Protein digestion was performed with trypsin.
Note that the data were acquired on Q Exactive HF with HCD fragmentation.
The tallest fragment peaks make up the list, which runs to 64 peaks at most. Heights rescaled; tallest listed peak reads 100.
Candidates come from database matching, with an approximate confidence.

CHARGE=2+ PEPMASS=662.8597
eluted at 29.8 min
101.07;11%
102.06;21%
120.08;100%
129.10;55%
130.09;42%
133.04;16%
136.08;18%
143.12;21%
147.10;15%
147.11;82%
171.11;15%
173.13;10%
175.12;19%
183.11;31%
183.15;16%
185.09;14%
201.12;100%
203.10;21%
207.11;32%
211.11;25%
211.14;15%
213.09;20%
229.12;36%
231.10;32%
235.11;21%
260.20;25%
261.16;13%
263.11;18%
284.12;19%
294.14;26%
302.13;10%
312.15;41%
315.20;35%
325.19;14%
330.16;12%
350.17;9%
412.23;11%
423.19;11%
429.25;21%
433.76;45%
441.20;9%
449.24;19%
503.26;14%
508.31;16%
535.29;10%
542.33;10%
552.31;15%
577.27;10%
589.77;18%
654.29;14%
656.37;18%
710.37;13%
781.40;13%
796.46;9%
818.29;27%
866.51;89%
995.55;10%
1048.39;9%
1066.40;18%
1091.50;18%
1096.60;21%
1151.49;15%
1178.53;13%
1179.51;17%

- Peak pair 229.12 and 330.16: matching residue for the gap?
  The gap equals 101.04 and corresponds to threonine (T), which has a residue mass of 101.05.

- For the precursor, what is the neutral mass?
  That works out to 1323.705 Da: (m/z − 1.00728) × 2.

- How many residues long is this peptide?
  It has 12 residues.

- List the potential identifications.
  EVTEPLNLNPAK
Confidence: 99%

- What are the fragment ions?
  {"a1": 102.06, "y1-18": 129.10, "y1-17": 130.09, "y1": 147.11, "internal PL-28": 183.15, "a2": 201.12, "internal TE-28": 203.10, "b2-18": 211.11, "internal PL": 211.14, "internal TE-18": 213.09, "b2": 229.12, "internal TE": 231.10, "b3-18": 312.15, "y3": 315.20, "internal PLN": 325.19, "b3": 330.16, "y4": 429.25, "y8^2+": 433.76, "b4-18": 441.20, "y5": 542.33, "internal PLNLN": 552.31, "y6": 656.37, "y8": 866.51, "y9": 995.55, "y10": 1096.60}

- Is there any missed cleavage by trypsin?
  None present.

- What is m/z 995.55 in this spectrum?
  mz=995.55; ion=y9; description=the last 9 residues (EPLNLNPAK), charge 1+